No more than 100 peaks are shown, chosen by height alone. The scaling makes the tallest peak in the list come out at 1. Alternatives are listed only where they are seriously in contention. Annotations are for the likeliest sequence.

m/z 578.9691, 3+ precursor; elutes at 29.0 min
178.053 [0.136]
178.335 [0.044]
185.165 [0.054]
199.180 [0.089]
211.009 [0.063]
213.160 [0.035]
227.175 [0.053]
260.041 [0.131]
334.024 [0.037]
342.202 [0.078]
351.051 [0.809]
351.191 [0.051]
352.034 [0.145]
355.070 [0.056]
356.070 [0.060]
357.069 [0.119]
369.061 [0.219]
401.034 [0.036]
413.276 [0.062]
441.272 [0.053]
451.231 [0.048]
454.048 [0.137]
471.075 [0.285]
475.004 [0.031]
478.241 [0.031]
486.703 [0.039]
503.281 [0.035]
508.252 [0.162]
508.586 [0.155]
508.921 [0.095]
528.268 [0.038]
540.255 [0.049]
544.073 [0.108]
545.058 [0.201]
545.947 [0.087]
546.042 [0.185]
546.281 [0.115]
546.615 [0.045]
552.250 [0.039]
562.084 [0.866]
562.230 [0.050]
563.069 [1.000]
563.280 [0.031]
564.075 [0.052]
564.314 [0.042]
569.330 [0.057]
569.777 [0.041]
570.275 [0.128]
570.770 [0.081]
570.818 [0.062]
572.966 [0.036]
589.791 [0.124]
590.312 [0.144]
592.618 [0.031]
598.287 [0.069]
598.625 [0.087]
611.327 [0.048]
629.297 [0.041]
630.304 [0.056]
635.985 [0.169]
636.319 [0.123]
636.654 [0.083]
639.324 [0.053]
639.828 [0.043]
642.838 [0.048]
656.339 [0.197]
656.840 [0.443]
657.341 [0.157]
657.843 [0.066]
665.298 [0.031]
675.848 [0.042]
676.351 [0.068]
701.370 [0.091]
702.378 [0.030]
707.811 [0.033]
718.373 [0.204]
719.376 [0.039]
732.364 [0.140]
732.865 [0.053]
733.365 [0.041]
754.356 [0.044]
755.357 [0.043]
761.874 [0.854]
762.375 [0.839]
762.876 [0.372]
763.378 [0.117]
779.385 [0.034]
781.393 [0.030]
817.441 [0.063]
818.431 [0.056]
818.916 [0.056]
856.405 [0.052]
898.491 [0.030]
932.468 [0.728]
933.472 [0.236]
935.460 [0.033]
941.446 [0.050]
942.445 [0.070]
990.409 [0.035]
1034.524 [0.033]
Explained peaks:
451.231  y3+ +FER
564.314  y4+ +L
701.370  y5+ +H
351.191  y5++
611.327  y10++
675.848  y11++ +E
761.874  y13++ +GD
508.252  y13+++
545.947  y14+++ +I
213.160  b2+ +VI
935.460  b9+
1034.524  b10+ +V
642.838  b12++ +HL
185.165  a2+
572.966  precursor-H2O+++
508.586  y13+++ isotope
508.921  y13+++ 2nd isotope
546.281  y14+++ isotope
546.615  y14+++ 2nd isotope
676.351  y11++ isotope
702.378  y5+ isotope
762.375  y13++ isotope
762.876  y13++ 2nd isotope
763.378  y13++ 3rd isotope
Best candidate: VIGDEHGNIVHLFER
How sure: high, 85%
Chemical formula: C77H119N23O23
Bond coverage: 8 of 14
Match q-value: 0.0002
Protein: Pyruvate carboxylase (pycA, A0A0H3JRU9)
Protein's organism: Staphylococcus aureus
Neutral mass: 1733.885 Da

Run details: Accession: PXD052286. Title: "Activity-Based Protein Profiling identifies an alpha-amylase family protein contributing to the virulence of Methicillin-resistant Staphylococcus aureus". The sample analysed here came from Staphylococcus aureus. Activity-based protein profiling was used to find active retaining glycosidases in methicillin-resistant Staphylococcus aureus as possible drug targets. Live USA300 JE2 cells were labelled with a cocktail of three biotinylated glycosidase probes or with DMSO vehicle, in three biological replicates, and the probe-bound proteins were enriched on streptavidin and identified by LC-MS/MS. Candidate enzymes were then tested by CRISPRi silencing for growth, biofilm formation and virulence. Live cells labelled with biotinylated probes (2 µM) or DMSO, lysed in RIPA, streptavidin enrichment, on-bead trypsin digestion, C18 cleanup; nanoLC C18 60 min gradient, Orbitrap Exploris 480 DDA Top20; Proteome Discoverer 2.5. Experimental condition: strain: USA300 JE2; material: cells; medium: tryptic soy agar with 100 mM MgCl2; time: 24 h growth; extract: streptavidin enrichment of probe-labelled proteins. The digesting enzyme was trypsin. Ion dissociation was performed by CID.